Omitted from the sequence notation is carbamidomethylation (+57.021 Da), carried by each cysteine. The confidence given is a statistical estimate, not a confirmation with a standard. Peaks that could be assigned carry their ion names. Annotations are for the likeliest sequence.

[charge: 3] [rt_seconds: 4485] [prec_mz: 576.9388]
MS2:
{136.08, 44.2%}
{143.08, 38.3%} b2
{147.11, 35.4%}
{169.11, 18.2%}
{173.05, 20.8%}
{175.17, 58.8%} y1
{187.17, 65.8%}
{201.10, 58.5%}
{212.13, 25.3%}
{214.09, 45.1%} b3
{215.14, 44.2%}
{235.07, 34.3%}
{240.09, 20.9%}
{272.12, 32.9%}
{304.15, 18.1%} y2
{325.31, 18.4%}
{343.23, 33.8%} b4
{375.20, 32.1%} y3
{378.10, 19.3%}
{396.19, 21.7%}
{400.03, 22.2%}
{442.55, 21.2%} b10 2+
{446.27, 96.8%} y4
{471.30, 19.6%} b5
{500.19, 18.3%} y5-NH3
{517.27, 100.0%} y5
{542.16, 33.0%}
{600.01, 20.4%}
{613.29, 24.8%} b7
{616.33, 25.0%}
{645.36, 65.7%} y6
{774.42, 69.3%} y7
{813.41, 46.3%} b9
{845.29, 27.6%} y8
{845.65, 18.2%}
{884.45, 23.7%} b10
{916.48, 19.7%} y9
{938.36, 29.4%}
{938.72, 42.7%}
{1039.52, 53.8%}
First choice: AAAEQAAAEAAEQAAAER
Estimated probability: 0.99
Competing matches: n/a
Molecular formula: C69H113N23O29 | Mass error: -7.4 ppm | Explained intensity: 52% | Bond coverage: 14 of 17 | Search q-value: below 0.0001 | Species: Prymnesium parvum | Observed mass: 1727.795 Da

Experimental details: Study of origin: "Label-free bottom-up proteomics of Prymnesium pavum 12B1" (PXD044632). organism=Prymnesium parvum. The sample: strain: 12B1; material: lyophilized cell pellet; extract: tryptic peptides (urea/SDS lysate). Digestion enzyme: trypsin. The fragmentation method was HCD, and the measurements were made on Orbitrap Fusion. Fragments were measured at unit resolution, so match them within 0.5 m/z.